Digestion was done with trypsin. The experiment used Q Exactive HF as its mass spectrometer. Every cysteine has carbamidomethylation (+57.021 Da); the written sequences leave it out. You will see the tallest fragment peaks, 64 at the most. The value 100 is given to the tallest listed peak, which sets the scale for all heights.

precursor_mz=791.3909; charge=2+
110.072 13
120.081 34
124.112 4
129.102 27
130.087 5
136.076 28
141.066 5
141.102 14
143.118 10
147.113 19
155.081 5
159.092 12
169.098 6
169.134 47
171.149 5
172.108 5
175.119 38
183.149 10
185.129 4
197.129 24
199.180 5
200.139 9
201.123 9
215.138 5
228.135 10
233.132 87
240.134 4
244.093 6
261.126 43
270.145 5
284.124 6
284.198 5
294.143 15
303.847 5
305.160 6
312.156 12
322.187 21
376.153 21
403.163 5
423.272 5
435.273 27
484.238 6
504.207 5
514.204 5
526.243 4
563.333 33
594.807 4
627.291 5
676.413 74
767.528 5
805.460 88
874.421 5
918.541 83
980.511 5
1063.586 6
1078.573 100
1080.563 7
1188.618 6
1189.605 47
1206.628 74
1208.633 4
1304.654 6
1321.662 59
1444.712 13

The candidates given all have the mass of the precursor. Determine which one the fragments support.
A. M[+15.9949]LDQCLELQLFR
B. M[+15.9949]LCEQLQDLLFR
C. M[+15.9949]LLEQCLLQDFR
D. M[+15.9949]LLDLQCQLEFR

Chosen: A (M[+15.9949]LDQCLELQLFR).

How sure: 0.99
Peaks accounted for: 120.081 Imm-F, 175.119 y1, 197.129 b2-CH4SO, 233.132 a2, 244.093 DQ internal, 261.126 b2, 305.160 y2-NH3, 312.156 b3-CH4SO, 322.187 y2, 376.153 b3, 403.163 CLE internal, 435.273 y3, 504.207 b4, 563.333 y4, 594.807 y9-H2O++, 676.413 y5, 805.460 y6, 918.541 y7, 1078.573 y8, 1188.618 y9-H2O, 1189.605 y9-NH3, 1206.628 y9, 1321.662 y10